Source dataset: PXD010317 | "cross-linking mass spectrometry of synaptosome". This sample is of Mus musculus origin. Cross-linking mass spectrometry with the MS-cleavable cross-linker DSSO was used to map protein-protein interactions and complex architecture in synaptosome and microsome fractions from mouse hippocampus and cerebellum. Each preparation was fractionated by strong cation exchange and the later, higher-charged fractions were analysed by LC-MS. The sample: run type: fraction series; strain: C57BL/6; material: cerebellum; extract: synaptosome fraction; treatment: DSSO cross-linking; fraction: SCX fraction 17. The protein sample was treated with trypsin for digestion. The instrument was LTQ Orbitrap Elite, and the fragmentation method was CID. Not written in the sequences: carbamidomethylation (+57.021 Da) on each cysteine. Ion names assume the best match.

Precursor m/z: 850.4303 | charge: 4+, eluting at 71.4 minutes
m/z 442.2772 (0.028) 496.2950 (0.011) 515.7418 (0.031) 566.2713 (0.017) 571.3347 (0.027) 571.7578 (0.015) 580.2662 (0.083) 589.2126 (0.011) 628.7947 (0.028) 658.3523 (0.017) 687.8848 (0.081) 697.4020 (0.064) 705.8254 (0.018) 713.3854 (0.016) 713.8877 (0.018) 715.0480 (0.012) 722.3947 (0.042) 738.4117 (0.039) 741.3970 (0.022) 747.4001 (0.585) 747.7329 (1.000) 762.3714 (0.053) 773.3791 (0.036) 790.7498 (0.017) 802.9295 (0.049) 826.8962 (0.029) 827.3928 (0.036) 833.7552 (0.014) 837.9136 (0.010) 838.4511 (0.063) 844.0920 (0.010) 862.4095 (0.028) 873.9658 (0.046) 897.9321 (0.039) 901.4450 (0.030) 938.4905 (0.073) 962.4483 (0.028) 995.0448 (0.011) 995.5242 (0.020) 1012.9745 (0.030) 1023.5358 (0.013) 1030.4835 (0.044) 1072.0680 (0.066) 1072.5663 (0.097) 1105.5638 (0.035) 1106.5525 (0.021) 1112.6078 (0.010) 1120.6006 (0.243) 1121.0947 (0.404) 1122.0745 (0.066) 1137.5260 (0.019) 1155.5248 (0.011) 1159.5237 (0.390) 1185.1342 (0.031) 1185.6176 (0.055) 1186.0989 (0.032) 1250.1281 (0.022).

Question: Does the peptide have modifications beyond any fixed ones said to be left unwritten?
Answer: The answer is no.

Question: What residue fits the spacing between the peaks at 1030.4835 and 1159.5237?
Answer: A gap of 129.0402 fits glutamate (E), residue mass 129.0426.

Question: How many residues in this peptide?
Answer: Residue count: 31.

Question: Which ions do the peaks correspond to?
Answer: 496.2950 is y_8^2 | 687.8848 is y_12^2 | 738.4117 is y_13^2 | 802.9295 is y_14^2 | 838.4511 is y_15^2 | 873.9658 is y_16^2 | 938.4905 is y_17^2 | 1023.5358 is y_19^2 | 1072.0680 is y_20^2 | 715.0480 is y_20^3 | 1120.6006 is y_21^2 | 747.4001 is y_21^3 | 442.2772 is b_4 | 658.3523 is b_6 | 773.3791 is b_7 | 901.4450 is b_8 | 1030.4835 is b_9 | 515.7418 is b_9^2 | 1159.5237 is b_10 | 580.2662 is b_10^2 | 628.7947 is b_11^2 | 705.8254 is b_13^2 | 762.3714 is b_14^2 | 826.8962 is b_15^2 | 862.4095 is b_16^2 | 897.9321 is b_17^2 | 962.4483 is b_18^2 | 1012.9745 is b_19^2 | 571.7578 is b_10-17^2 | 747.7329 is y_21^3 M+1 | 827.3928 is b_15^2 M+1 | 1072.5663 is y_20^2 M+1 | 1121.0947 is y_21^2 M+1

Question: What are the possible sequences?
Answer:
#1 RSVVESDQEEPPGLEAAETPSAQPPQPLQRR, 99%